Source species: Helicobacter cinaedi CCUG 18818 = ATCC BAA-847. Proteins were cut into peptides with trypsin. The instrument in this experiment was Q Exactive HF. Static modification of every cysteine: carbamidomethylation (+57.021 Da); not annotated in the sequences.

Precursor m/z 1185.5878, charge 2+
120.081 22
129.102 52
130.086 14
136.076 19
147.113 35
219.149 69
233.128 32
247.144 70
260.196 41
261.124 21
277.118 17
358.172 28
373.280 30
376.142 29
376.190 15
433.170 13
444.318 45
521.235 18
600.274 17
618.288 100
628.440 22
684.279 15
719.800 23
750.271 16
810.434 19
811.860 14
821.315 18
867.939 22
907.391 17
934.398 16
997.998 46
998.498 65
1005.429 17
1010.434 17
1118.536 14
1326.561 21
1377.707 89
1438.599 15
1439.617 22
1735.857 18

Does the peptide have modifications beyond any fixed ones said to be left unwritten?
Yes. Present: deamidation on N6.

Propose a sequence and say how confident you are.
VFEPYN[+0.9840]GGKPYNMEDAIALIK, 95%

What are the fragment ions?
m/z 120.081: immonium F
m/z 129.102: y1-H2O
m/z 130.086: y1-NH3
m/z 136.076: immonium Y
m/z 147.113: y1
m/z 219.149: a2
m/z 233.128: internal-PY-CO
m/z 247.144: b2
m/z 260.196: y2
m/z 261.124: internal-PY
m/z 277.118: internal-FE
m/z 358.172: b3-H2O
m/z 373.280: y3
m/z 376.190: b3
m/z 433.170: internal-PYN[+0.9840]G
m/z 444.318: y4
m/z 618.288: b5-H2O
m/z 628.440: y6
m/z 750.271: internal-PYNMED
m/z 810.434: y15++
m/z 867.939: y16++
m/z 907.391: b16++
m/z 997.998: y18++
m/z 998.498: y18++ iso1
m/z 1377.707: y12

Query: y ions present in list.
y1, y2, y3, y4, y6, y12, y15, y16 and y18.

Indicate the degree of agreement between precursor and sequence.
By calculation the m/z is 1185.5879, which means an error of -0.1 ppm.